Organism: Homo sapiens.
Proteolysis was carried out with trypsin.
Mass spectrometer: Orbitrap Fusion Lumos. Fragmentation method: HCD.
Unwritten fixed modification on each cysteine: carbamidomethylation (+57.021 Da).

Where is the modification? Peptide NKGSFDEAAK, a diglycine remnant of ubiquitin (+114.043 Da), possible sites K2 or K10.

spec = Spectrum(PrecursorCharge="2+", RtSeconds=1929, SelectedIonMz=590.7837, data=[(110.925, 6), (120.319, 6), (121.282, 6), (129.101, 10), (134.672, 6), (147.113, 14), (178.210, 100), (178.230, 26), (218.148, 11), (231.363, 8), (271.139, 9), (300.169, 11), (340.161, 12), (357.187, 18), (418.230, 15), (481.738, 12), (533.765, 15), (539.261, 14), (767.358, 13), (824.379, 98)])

Supporting ion data: b2 at 357.187, y4 at 418.230 and y8 at 824.379. Fit: K2, not K10. The modification is placed on K2, which gives NK(gg)GSFDEAAK.

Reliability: near certain
Annotated peaks: 129.101 = y1-H2O, 147.113 = y1, 218.148 = y2, 300.169 = internal-K(gg)G, 340.161 = b2-NH3, 357.187 = b2, 418.230 = y4, 533.765 = y9++, 767.358 = y7, 824.379 = y8